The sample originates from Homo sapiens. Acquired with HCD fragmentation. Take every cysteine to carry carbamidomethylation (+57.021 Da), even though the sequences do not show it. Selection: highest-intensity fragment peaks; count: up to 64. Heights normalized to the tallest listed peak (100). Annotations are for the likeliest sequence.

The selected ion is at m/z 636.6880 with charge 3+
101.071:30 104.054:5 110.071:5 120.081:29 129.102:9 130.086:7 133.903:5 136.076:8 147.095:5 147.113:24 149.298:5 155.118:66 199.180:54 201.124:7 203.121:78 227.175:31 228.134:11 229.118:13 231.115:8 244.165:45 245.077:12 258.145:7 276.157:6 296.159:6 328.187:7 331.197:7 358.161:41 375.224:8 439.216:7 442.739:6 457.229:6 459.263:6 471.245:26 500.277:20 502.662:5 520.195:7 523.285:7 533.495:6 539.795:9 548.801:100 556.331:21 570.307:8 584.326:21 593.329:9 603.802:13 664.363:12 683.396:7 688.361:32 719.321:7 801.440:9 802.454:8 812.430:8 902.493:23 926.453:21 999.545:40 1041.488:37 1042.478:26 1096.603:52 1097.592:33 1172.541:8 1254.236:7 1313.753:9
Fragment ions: y1 at 147.113; y2 at 244.165; y3 at 331.197; y6 at 688.361; y7 at 801.440; y8 at 902.493; y9 at 999.545; y9(2+) at 500.277; y10 at 1096.603; y10(2+) at 548.801; b2 at 227.175; b4 at 471.245; b5 at 584.326; b6 at 683.396; y1-18 at 129.102; y1-17 at 130.086; y8-18(2+) at 442.739; y10-18(2+) at 539.795; a2 at 199.180; a5 at 556.331; int(DL-28) at 201.124; int(VQ) at 228.134; int(DL) at 229.118; int(ED) at 245.077; int(PPT) at 296.159; int(DLV) at 328.187; int(LED) at 358.161; int(EDLV) at 457.229; imm Q at 101.071
Candidate: LLEDLVQPPTITQQSPK selected as M+1
P(correct): 90%
Theoretical neutral mass: 1906.0411 Da | Explained intensity: 59% | Cleavages seen: 12 of 16 | Protein's organism: Homo sapiens | Neutral mass: 1907.042 Da (M+1 peak) | Residues whose order the peaks leave open: E3-D4, T12-Q14